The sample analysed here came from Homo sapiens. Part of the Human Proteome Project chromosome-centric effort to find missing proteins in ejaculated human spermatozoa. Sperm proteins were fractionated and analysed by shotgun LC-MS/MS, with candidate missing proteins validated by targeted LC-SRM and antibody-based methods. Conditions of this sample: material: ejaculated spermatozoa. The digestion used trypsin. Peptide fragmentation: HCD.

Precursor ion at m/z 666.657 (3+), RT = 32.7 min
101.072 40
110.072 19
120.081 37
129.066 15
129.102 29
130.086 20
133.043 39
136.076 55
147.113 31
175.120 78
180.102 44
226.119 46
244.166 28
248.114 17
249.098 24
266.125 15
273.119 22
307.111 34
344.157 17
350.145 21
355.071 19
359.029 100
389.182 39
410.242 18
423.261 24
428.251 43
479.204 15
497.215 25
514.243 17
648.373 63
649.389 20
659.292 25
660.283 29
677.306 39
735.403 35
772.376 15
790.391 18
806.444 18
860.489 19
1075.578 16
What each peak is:
  147.11 y1
  423.26 y3
  648.37 y5
  735.40 y6
  806.44 y7
  266.13 b2
  514.24 b4
  677.31 b5
  790.39 b6
  129.10 y1-H2O
  130.09 y1-NH3
  248.11 b2-H2O
  249.10 b2-NH3
  350.15 b3-NH3
  497.22 b4-NH3
  659.29 b5-H2O
  660.28 b5-NH3
  772.38 b6-H2O
  101.07 a1
  226.12 internal-PQ
  273.12 internal-NAS
  389.18 internal-PQY
  110.07 immonium H
  120.08 immonium F
  133.04 immonium C(cam)
  136.08 immonium Y
Shortlist:
1. QHTFYLQC[+57.0215]NASPQYLK (confidence 99%)
Intensity explained: 62%
Bond coverage: 9 of 15
Order taken from the database: Q1-H2, T3-F4, Q7-N9, P12-Q13, Y14-L15